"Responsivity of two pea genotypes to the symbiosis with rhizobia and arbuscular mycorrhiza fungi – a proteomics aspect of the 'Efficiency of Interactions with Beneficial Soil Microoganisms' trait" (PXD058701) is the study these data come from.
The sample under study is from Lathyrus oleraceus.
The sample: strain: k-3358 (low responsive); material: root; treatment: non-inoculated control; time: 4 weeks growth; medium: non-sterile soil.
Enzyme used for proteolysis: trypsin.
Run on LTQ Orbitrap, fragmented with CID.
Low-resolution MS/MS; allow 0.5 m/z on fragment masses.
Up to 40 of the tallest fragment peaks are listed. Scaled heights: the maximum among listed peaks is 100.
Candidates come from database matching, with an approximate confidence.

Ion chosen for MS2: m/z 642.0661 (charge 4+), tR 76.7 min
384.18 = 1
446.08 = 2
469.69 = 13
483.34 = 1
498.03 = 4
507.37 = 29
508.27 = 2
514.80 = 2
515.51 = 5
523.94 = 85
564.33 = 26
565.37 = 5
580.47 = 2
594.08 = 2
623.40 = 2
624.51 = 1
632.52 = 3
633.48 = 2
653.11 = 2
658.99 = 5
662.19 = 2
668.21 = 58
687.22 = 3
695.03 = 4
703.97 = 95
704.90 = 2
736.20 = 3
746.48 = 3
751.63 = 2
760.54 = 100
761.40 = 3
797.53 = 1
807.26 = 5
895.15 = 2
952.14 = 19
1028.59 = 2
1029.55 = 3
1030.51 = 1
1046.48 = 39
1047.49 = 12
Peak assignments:
760.54,y13 2+ or b14 2+
703.97,b13 2+
523.94,y9 2+ or b10 2+
1046.48,y9 or b10
507.37,y13 3+
695.03,b13-H2O 2+
687.22,y12 2+
Ranking:
#1 IASAPNDFTEM[Oxidation]VNIGMRLEEGVR (tentative)